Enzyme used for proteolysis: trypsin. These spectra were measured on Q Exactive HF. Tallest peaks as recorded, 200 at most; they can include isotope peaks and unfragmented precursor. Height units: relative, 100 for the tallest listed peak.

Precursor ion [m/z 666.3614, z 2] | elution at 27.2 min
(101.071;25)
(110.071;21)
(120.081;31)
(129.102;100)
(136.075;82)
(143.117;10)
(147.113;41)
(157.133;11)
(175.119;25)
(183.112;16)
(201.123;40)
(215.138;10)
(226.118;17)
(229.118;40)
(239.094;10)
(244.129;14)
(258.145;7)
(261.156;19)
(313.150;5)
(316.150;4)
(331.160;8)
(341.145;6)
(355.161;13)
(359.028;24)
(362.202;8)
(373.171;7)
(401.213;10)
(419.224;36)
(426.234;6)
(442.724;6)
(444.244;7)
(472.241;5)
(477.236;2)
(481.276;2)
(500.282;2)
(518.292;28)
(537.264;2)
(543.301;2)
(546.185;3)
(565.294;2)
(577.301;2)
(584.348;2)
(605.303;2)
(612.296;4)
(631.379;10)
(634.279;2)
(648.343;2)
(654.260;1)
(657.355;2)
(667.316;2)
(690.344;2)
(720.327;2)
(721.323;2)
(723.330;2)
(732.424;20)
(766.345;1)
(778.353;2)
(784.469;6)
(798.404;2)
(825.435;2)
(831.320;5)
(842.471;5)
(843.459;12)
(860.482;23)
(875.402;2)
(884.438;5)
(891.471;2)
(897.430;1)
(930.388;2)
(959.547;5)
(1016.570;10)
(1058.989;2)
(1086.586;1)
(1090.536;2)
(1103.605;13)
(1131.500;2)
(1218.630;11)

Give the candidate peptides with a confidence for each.
- IDSGVQTIVGTNK [confident, 99%]

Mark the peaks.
[(129.10, "y1-H2O"), (147.11, "y1"), (229.12, "b2"), (201.12, "a2"), (419.22, "y4"), (518.29, "y5"), (101.07, "imm Q"), (860.48, "y8"), (732.42, "y7"), (261.16, "y2"), (244.13, "y2-NH3"), (355.16, "b4-H2O"), (1103.61, "y11"), (843.46, "y8-NH3"), (1218.63, "y12"), (215.14, "internal-TI"), (631.38, "y6"), (401.21, "y4-H2O"), (1016.57, "y10"), (362.20, "y3"), (444.24, "a5"), (373.17, "b4"), (258.15, "internal-VGT"), (842.47, "y8-H2O"), (472.24, "b5"), (959.55, "y9"), (316.15, "b3"), (657.36, "parent-H2O^2"), (500.28, "y5-H2O"), (543.30, "y11-H2O^2"), (1086.59, "y11-NH3")]

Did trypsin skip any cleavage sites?
There are none.

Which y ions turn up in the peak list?
y1, y2, y3, y4, y5, y6, y7, y8, y9, y10, y11 and y12.